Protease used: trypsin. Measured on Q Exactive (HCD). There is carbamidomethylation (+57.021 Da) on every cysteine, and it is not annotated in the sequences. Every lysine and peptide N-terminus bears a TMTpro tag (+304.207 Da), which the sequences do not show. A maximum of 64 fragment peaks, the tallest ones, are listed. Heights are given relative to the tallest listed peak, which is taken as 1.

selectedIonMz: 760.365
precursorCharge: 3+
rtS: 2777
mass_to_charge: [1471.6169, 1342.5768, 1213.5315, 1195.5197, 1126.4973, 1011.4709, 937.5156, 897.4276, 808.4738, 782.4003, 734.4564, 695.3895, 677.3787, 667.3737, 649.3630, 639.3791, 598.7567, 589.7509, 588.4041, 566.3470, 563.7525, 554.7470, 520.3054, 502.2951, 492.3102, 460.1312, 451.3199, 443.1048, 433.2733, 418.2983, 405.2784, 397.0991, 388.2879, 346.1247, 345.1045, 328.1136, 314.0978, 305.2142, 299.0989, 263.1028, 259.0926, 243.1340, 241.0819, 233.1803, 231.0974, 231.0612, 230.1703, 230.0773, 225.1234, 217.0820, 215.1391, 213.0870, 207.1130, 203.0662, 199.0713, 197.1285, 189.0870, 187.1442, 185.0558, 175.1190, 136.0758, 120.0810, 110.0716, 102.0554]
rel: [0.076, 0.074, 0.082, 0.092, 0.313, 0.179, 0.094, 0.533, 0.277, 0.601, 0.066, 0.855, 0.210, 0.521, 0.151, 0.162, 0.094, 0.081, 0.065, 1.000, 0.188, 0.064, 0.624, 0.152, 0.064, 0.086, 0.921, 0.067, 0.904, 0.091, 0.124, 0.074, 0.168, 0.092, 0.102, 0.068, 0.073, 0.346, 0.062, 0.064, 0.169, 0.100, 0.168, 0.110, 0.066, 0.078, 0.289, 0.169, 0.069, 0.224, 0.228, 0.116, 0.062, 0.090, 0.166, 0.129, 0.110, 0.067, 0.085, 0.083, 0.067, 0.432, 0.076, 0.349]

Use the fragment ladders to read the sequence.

With a charge of 3+, the precursor at m/z 760.365 amounts to 2278.073 Da as a neutral molecule.

y ions read from the C-terminal end; the starting point is water plus a proton (19.018):
y1 451.3199: +432.3021 = K(+304.21)
y2 566.3470: +115.0271 = D
y3 695.3895: +129.0425 = E
y4 808.4738: +113.0843 = L/I
y5 937.5156: +129.0418 = E
Difference between MH+ and the last y ion: 1341.56 = residues left unassigned

The b series goes from the N-terminus, and its starting value is a proton (1.007):
b1 433.2733: +432.2660 = Q with the terminal +304.21
b2 520.3054: +87.0321 = S
b3 667.3737: +147.0683 = F
b4 782.4003: +115.0266 = D
b5 897.4276: +115.0273 = D
b6 1011.4709: +114.0433 = N
b7 1126.4973: +115.0264 = D
b8 1213.5315: +87.0342 = S
b9 1342.5768: +129.0453 = E
b10 1471.6169: +129.0401 = E

Spectrum assigned to QSFDDNDSEELEDK (calc. 2278.073 Da). Telling L from I takes more than these masses.

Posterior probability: 99%
Peaks accounted for: 566.3470 = y2, 451.3199 = y1, 433.2733 = b1, 695.3895 = y3, 520.3054 = b2, 782.4003 = b4, 897.4276 = b5, 667.3737 = b3, 120.0810 = F immonium, 102.0554 = E immonium, 305.2142 = intact tag, 1126.4973 = b7, 808.4738 = y4, 215.1391 = internal EL-CO, 217.0820 = internal SE, 677.3787 = y3-H2O, 1011.4709 = b6, 230.0773 = internal DN, 259.0926 = internal EE, 241.0819 = internal EE-H2O, 199.0713 = internal SE-H2O, 639.3791 = a3, 502.2951 = b2-H2O, 649.3630 = b3-H2O, 405.2784 = a1, 189.0870 = internal SE-CO, 345.1045 = internal DDN, 243.1340 = internal EL, 937.5156 = y5, 1195.5197 = b8-H2O, 346.1247 = internal SEE, 203.0662 = internal DS, 460.1312 = internal DDND, 185.0558 = internal DS-H2O, 1213.5315 = b8, 231.0612 = internal DD, 1471.6169 = b10, 1342.5768 = b9, 225.1234 = internal EL-H2O, 328.1136 = internal SEE-H2O, 231.0974 = internal EE-CO, 263.1028 = internal FD, 492.3102 = a2